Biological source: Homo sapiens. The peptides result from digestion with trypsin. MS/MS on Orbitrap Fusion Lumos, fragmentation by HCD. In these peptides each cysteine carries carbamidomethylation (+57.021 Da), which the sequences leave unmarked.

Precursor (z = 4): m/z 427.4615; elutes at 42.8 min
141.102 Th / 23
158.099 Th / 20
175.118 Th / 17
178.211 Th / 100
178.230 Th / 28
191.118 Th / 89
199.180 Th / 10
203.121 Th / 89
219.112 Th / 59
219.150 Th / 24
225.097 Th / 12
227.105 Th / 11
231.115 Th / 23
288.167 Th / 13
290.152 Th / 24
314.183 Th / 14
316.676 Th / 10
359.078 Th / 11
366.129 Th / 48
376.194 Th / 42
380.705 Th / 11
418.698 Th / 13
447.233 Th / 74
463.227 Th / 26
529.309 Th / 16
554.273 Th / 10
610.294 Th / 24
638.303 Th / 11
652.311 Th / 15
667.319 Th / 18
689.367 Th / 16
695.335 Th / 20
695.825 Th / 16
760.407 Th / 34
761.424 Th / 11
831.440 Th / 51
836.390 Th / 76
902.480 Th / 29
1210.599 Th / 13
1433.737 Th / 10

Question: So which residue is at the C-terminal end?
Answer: R (arginine).

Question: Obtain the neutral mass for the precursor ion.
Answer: From (m/z − 1.00728) × 4 we get 1705.817 Da.

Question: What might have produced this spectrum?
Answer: AFVSK[GG]SHPEFSSNR [high, 99%]

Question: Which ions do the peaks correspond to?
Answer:
- 191.118: a2
- 836.390: y7
- 219.112: b2
- 376.194: y3
- 463.227: y4
- 610.294: y5
- 695.335: y11^2
- 175.118: y1
- 418.698: y7^2

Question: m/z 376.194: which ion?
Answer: The ion observed at m/z 376.194 is y3. It represents the last 3 residues (SNR), charge 1+.

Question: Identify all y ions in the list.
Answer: y1, y3, y4, y5, y7 and y11.